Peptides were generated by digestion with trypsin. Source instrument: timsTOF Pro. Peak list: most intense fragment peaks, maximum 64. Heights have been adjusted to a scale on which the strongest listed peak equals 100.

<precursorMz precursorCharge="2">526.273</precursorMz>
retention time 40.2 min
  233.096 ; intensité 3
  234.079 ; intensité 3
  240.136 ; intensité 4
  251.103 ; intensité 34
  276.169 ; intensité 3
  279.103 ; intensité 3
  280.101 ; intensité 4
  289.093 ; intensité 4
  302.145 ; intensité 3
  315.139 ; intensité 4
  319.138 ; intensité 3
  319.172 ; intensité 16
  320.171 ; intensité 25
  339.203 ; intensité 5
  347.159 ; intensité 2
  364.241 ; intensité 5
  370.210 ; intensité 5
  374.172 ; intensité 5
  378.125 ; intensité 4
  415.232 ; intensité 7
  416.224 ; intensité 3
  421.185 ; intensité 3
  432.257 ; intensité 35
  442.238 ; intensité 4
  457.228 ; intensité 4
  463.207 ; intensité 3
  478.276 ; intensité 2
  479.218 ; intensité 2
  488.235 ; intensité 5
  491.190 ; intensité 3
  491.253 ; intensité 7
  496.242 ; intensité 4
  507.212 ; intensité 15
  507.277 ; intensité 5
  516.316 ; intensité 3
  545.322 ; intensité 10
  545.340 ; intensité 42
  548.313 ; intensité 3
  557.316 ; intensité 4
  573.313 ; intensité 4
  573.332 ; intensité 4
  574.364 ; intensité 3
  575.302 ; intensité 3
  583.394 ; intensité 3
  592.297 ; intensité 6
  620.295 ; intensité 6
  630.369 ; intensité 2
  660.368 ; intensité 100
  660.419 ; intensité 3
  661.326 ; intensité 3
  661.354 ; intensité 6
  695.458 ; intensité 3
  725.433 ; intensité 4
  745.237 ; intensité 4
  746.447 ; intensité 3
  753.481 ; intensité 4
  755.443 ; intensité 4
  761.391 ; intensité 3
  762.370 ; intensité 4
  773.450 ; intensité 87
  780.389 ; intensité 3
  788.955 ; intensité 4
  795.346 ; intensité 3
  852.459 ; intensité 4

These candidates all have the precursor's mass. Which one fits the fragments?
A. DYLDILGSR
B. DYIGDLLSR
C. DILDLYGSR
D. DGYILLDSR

DYLDILGSR, labeled A. Tally of matched b and y ions: 7 for A, 3 for B, 2 for C and 0 for D.

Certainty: confident
What each peak is: y(6) at 660.37, y(7) at 773.45, y(5) at 545.34, y(4) at 432.26, a(2) at 251.10, y(3) at 319.17, b(4) at 507.21, y(4)-NH3 at 415.23, b(5) at 620.30, a(5) at 592.30, b(3)-H2O at 374.17, y(7)-H2O at 755.44, y(3)-NH3 at 302.15